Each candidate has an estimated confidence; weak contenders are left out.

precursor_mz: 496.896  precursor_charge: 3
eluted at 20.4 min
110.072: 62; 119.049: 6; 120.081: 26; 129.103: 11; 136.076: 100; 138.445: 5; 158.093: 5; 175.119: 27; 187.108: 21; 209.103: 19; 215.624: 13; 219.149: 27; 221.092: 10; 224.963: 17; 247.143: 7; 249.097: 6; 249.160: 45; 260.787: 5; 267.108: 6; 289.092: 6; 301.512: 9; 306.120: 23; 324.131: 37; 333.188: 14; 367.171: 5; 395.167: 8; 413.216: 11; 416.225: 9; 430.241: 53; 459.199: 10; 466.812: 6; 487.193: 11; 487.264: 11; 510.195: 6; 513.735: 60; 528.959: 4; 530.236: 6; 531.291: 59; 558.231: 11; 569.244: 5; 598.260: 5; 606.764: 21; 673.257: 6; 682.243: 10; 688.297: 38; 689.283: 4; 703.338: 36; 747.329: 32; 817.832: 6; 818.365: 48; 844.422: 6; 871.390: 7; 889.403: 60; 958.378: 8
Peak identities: y1 = 175.12 | y3 = 333.19 | y4 = 430.24 | y4++ = 215.62 | y5 = 531.29 | y7 = 703.34 | y8 = 818.37 | y9 = 889.40 | y10++ = 513.74 | y12++ = 606.76 | y13++ = 688.30 | y13+++ = 459.20 | y1-NH3 = 158.09 | y4-NH3 = 413.22 | y9-H2O = 871.39 | y11-H2O++ = 569.24 | y12-NH3++ = 598.26 | a2 = 249.16 | int HA = 209.10 | int YG = 221.09 | int EH-H2O = 249.10 | int EH = 267.11 | int GEH-H2O = 306.12 | int GEH = 324.13 | int GEHA = 395.17 | int YGEH = 487.19 | Imm-H = 110.07 | Imm-Y = 136.08
Candidates: {"IYGEHADGDTPSAR": 0.99}
Modifications: none; Calculated mass: 1487.6641 Da; Bond coverage: 10 of 13; Species: Streptomyces peucetius

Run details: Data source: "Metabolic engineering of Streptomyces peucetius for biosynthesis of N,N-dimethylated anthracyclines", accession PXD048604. The sample is from Streptomyces peucetius subsp. caesius. The enzyme used for digestion was trypsin. The mass spectrometer used was Q Exactive HF, with HCD as the fragmentation method.